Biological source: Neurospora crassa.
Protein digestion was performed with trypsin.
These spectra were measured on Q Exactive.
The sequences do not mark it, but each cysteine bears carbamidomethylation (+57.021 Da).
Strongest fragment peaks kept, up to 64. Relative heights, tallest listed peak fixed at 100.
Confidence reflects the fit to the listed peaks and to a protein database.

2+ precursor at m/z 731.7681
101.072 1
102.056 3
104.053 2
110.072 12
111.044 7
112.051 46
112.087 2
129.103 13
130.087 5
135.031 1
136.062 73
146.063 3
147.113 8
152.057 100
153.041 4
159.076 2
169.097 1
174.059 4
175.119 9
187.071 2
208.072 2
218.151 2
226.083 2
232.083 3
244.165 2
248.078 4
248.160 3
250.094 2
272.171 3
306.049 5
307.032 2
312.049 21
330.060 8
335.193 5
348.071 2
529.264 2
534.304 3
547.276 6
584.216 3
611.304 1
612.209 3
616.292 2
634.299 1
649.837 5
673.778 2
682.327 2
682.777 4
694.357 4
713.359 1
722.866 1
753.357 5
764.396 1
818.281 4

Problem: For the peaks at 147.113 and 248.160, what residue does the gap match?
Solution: The match is threonine (T): gap 101.047, residue mass 101.048.

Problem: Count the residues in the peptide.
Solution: A total of 12 residues.

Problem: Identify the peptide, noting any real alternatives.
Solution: [Acetyl]-MEDGHHS[Phospho]PDSTK - 99%

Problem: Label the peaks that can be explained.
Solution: 129.103: y1-H2O; 110.072: imm. H; 147.113: y1; 547.276: y5; 130.087: y1-NH3; 335.193: y3; 753.357: y7-H3PO4; 682.777: p-H3PO4 2+; 174.059: b1; 102.056: imm. E; 146.063: a1; 248.160: y2; 612.209: b5; 584.216: a5; 104.053: imm. M; 616.292: y6-H3PO4; 529.264: y5-H2O